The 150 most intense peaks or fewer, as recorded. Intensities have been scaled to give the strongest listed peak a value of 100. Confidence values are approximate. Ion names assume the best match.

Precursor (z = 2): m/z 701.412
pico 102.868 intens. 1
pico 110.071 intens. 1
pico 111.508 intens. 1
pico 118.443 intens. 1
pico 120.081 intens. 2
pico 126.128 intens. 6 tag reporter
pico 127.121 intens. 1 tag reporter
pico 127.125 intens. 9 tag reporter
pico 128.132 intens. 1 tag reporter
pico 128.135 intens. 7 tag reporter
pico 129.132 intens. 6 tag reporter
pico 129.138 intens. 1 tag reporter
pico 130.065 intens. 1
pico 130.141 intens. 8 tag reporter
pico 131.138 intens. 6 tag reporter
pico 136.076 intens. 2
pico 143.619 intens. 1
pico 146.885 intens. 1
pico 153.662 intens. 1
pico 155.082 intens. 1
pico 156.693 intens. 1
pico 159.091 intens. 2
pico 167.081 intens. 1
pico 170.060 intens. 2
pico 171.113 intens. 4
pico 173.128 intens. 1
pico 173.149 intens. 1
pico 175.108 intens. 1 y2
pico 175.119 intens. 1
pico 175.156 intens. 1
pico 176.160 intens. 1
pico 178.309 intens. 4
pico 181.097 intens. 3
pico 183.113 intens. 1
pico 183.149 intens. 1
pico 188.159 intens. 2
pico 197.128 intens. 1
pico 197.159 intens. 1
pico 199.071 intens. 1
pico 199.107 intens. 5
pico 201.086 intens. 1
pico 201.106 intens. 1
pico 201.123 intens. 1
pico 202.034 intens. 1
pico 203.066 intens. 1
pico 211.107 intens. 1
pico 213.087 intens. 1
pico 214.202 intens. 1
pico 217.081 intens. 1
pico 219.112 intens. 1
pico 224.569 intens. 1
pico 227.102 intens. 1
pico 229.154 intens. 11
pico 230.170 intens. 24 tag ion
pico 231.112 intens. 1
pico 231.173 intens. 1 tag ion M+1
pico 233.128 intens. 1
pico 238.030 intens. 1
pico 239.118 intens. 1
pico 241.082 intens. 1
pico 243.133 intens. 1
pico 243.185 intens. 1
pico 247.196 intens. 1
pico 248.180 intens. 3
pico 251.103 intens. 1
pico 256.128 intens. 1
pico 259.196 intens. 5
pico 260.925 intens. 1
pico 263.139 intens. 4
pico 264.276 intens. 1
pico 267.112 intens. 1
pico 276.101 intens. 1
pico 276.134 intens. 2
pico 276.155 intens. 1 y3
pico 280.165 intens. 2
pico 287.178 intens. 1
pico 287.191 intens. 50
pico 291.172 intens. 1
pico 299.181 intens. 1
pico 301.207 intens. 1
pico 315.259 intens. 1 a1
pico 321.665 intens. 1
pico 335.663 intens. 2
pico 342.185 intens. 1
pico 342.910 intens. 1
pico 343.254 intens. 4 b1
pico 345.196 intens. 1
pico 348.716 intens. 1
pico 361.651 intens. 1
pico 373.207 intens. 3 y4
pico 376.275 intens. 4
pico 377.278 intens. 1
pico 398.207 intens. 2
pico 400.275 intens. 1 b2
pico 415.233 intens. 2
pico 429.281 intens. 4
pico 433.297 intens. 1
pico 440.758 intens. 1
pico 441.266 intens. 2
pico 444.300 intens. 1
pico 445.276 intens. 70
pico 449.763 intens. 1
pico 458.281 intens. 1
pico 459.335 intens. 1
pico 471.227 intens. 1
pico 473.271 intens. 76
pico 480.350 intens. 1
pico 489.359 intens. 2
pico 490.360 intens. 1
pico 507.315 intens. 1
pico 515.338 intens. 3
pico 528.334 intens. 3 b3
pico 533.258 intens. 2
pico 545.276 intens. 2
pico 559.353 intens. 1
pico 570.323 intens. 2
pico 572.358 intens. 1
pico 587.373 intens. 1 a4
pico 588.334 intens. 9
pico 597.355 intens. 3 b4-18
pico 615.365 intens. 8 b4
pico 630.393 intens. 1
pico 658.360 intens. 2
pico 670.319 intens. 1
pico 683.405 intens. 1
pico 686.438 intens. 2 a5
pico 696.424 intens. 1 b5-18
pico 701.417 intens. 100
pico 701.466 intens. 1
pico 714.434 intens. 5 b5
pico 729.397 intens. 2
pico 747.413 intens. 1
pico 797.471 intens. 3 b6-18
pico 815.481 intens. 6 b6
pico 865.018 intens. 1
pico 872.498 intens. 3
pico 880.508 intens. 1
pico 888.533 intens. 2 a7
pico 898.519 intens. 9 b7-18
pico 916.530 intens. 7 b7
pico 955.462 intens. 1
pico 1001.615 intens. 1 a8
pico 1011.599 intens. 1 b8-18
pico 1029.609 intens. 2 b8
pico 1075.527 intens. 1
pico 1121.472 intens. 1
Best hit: [+229.1629]-LGQSVTTIPTVG 0.90
Theoretical neutral mass: 1400.8078 Da | Precursor neutral mass: 1400.809 Da | Peptide ends: one end was not made by the enzyme

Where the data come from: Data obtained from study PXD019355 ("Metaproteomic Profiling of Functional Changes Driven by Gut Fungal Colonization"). The analysed material came from Mus musculus. Conditions of this sample: material: jejunal tissue. Peptides were generated by digestion with trypsin. Precursors were fragmented using HCD; instrument: Orbitrap Fusion Lumos.